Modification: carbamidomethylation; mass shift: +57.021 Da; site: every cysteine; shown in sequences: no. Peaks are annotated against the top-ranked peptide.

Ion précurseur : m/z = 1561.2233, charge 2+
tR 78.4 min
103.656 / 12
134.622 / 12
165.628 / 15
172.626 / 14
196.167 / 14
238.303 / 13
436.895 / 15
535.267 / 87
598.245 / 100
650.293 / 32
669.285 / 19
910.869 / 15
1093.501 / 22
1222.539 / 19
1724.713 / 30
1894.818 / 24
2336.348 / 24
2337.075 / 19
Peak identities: y5+ 535.267, b6-NH3+ 598.245, y6+ 650.293, b7-NH3+ 669.285, y10+ 1093.501, y11+ 1222.539, y16+ 1724.713, y18+ 1894.818
Ranking: {"QSVGNEAEIWLGLNDMAAEGTWVDMTGAR": "60%"}
Measured neutral mass: 3120.432 Da

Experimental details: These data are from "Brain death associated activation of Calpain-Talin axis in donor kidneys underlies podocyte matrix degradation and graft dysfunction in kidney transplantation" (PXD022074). The sample originates from Homo sapiens. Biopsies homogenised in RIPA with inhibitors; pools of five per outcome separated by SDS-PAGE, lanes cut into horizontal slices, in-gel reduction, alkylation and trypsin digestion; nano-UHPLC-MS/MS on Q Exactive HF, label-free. Sample details: run type: fraction series; material: kidney cortex biopsy, pooled; fraction: gel slice 20. Enzyme used for proteolysis: trypsin. Measurements were performed with Q Exactive HF as the instrument.